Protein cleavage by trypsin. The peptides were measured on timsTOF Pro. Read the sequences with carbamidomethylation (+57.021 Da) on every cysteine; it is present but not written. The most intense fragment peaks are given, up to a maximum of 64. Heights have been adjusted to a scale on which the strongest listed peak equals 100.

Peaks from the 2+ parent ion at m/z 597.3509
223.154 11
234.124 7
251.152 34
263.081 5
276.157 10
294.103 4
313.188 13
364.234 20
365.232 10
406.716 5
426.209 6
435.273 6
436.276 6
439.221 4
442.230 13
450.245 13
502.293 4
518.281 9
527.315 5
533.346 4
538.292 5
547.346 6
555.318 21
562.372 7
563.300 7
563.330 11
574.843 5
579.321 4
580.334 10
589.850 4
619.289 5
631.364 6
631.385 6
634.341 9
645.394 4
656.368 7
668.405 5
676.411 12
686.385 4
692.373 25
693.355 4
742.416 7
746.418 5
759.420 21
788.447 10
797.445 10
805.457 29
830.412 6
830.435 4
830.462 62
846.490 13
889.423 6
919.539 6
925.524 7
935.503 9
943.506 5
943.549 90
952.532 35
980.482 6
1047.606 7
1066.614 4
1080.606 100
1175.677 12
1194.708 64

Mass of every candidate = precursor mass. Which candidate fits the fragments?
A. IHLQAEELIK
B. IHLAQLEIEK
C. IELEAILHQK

Pick B, IHLAQLEIEK. Count of matched b and y ions: 8 for A, 13 for B and 2 for C.

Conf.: 99%
Peak assignments:
276.157 → y2
518.281 → y4
631.364 → y5
759.420 → y6
830.462 → y7
943.549 → y8
1080.606 → y9
251.152 → b2
364.234 → b3
435.273 → b4
563.330 → b5
676.411 → b6
805.457 → b7
925.524 → y8-H2O
223.154 → a2
313.188 → internal-LAQ
442.230 → internal-AQLE
450.245 → internal-HLAQ